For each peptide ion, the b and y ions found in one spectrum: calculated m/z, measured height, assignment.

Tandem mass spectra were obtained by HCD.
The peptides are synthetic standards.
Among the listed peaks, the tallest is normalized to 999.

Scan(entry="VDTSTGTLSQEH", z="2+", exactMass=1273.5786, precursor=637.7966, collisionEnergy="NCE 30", msms=[(156.077, 190, "y1"), (215.103, 719, "b2"), (285.119, 210, "y2"), (316.150, 340, "b3"), (500.210, 490, "y4"), (613.294, 340, "y5"), (714.342, 300, "y6"), (771.363, 999, "y7"), (872.411, 569, "y8"), (959.443, 440, "y9"), (1060.491, 400, "y10"), (1175.517, 210, "y11")])

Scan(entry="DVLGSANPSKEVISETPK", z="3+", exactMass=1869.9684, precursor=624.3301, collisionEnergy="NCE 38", msms=[(147.113, 180, "y1"), (215.103, 679, "b2"), (244.166, 999, "y2"), (328.187, 20, "b3"), (345.213, 200, "y3"), (385.208, 50, "b4"), (474.256, 20, "y4"), (515.793, 40, "y9 2+"), (543.277, 60, "b6"), (559.309, 20, "y10 2+"), (561.288, 330, "y5"), (607.835, 240, "y11 2+"), (664.856, 60, "y12 2+"), (674.372, 270, "y6"), (743.891, 60, "y14 2+"), (763.888, 60, "b15 2+"), (772.402, 200, "y15 2+"), (773.440, 160, "y7"), (828.944, 130, "y16 2+"), (902.483, 180, "y8"), (1030.578, 120, "y9"), (1098.543, 50, "b11"), (1117.610, 60, "y10"), (1214.663, 280, "y11"), (1328.706, 20, "y12")])

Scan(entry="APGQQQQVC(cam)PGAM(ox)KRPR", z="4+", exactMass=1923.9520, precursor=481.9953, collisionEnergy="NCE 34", msms=[(169.097, 20, "b2"), (175.119, 20, "y1"), (226.119, 30, "b3"), (272.172, 40, "y2"), (310.176, 60, "y8 3+"), (354.177, 70, "b4"), (363.520, 20, "y9 3+"), (416.235, 90, "y7 2+"), (464.761, 999, "y8 2+"), (482.236, 140, "b5"), (544.776, 380, "y9 2+"), (556.368, 20, "y4"), (594.310, 120, "y10 2+"), (610.294, 160, "b6"), (658.340, 30, "y11 2+"), (738.353, 230, "b7"), (837.421, 110, "b8")])